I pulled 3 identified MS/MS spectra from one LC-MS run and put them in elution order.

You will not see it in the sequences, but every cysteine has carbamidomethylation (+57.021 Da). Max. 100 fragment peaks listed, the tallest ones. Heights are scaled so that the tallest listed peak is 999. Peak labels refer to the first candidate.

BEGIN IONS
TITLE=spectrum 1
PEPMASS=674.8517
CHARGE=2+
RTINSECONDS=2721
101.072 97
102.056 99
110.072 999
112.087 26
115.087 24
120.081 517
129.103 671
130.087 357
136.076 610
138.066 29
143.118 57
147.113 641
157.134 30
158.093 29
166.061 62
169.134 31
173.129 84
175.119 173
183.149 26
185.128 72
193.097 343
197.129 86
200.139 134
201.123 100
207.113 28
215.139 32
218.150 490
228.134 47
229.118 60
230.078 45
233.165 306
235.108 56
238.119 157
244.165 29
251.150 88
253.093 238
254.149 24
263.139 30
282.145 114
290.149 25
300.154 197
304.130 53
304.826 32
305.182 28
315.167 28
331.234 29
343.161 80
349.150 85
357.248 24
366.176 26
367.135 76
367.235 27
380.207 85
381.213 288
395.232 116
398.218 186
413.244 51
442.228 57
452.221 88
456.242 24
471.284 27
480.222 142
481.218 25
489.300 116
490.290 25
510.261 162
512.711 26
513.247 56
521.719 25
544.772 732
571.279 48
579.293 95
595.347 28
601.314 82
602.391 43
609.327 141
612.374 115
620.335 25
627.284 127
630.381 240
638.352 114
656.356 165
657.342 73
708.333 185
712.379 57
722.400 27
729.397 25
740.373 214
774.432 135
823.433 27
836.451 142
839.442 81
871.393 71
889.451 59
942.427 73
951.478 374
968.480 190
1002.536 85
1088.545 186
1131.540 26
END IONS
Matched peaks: [(102.06, "E immonium"), (110.07, "H immonium"), (120.08, "F immonium"), (129.10, "y1-18"), (130.09, "y1-17"), (136.08, "Y immonium"), (147.11, "y1"), (200.14, "y2-18"), (201.12, "y2-17"), (207.11, "int. YA-28"), (218.15, "y2"), (228.13, "int. NI"), (229.12, "int. VE"), (230.08, "int. DN"), (233.17, "a2"), (235.11, "int. YA"), (251.15, "int. LH"), (253.09, "int. HD"), (343.16, "int. DNI"), (366.18, "int. LHD"), (367.14, "int. HDN"), (380.21, "b3-18"), (381.21, "y3"), (398.22, "b3"), (442.23, "int. DNIV"), (456.24, "int. NIVE"), (480.22, "int. LHDN"), (510.26, "y4"), (513.25, "b4"), (544.77, "y9^2"), (601.31, "y10^2"), (609.33, "y5"), (627.28, "b5"), (712.38, "a6"), (722.40, "y6"), (740.37, "b6"), (836.45, "y7"), (839.44, "b7"), (951.48, "y8"), (968.48, "b8"), (1088.55, "y9"), (1131.54, "b9")]
Call: FLHDNIVEYAK (prob. 0.99)
Calculated mass: 1347.6823 Da
Mass error: +4.8 ppm
Matched intensity: 68%
Protein match: Ethanolamine-phosphate phospho-lyase (ETNPPL, Q8TBG4)
Species: Homo sapiens

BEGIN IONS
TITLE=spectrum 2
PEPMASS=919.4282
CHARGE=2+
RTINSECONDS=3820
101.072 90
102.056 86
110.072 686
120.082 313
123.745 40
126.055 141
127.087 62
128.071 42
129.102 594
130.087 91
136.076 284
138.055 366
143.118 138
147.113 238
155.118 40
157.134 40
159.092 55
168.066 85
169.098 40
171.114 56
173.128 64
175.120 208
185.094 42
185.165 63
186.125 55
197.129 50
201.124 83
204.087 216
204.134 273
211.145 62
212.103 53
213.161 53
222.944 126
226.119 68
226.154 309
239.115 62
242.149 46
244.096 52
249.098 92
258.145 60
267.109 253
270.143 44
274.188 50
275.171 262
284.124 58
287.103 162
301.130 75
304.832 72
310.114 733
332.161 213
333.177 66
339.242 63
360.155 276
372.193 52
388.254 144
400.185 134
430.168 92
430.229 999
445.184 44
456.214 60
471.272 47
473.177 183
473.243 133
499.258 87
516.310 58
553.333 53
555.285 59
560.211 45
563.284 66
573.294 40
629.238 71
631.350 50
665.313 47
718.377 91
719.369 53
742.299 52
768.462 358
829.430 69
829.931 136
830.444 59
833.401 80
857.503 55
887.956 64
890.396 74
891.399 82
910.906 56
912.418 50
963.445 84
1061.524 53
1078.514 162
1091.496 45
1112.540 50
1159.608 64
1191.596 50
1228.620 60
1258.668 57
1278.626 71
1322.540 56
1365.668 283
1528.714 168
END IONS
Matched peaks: [(101.07, "Q immonium"), (102.06, "E immonium"), (110.07, "H immonium"), (129.10, "y1-18"), (130.09, "y1-17"), (136.08, "Y immonium"), (147.11, "y1"), (186.13, "y2-18"), (204.13, "y2"), (242.15, "int. LAG"), (258.15, "y3-17"), (275.17, "y3"), (310.11, "b2"), (388.25, "y4"), (445.18, "a3"), (473.18, "b3"), (516.31, "y5"), (560.21, "b4"), (629.24, "b5-18"), (631.35, "y6"), (718.38, "y7"), (833.40, "y15^2"), (910.91, "prec-17^2"), (1078.51, "y10"), (1191.60, "y11"), (1278.63, "y12"), (1322.54, "b11"), (1365.67, "y13"), (1528.71, "y14")]
Call: (+43.01)-EHYSSLCSLSDQLAGK (prob. 0.90)
Calculated mass: 1836.8312 Da
Mass error: +5.8 ppm
Matched intensity: 40%
Protein match: Metalloreductase STEAP3 (STEAP3, Q658P3)
Species: Homo sapiens

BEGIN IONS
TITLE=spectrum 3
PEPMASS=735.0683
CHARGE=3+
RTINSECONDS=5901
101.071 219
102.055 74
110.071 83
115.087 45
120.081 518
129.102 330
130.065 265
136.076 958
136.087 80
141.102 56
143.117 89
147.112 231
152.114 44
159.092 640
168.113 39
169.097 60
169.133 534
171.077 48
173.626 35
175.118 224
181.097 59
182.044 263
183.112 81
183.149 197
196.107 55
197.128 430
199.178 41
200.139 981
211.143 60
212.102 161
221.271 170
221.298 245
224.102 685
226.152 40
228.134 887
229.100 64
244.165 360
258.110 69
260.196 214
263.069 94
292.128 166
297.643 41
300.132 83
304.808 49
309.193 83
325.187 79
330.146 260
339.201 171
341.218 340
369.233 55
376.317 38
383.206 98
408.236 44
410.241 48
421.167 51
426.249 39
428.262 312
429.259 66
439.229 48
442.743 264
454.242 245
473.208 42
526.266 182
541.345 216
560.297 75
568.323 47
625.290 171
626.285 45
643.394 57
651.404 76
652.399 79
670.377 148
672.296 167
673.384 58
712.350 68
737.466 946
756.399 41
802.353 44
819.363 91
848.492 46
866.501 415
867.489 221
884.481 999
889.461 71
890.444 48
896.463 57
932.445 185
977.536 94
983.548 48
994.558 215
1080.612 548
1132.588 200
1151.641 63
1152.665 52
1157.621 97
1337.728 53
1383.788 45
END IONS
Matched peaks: [(129.10, "y1-18"), (147.11, "y1"), (159.09, "W immonium"), (200.14, "a2"), (228.13, "b2"), (260.20, "y2"), (325.19, "int. PNL"), (330.15, "int. PMT"), (341.22, "b3"), (383.21, "int. PVW"), (439.23, "int. PNLN"), (442.74, "y8^2"), (454.24, "int. PVWA"), (526.27, "int. PMTPV"), (560.30, "y5"), (625.29, "int. PNLNAD"), (673.38, "y6"), (712.35, "int. PMTPVW"), (884.48, "y8"), (983.55, "y9"), (1080.61, "y10"), (1151.64, "y11"), (1337.73, "y12")]
Call: NILPMTPVWAPVPNLNADLK (prob. 0.99)
Calculated mass: 2202.1871 Da
Mass error: -1.8 ppm
Matched intensity: 38%
Protein match: Protein transport protein Sec24B (SEC24B, O95487)
Species: Homo sapiens

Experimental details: The specimen is from Homo sapiens. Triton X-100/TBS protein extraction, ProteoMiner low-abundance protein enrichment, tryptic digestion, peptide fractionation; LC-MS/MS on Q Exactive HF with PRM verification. Experimental condition: material: liver tissue; method: LC-MS/MS, Q Exactive HF. Proteins were proteolysed with trypsin. Fragmented using HCD.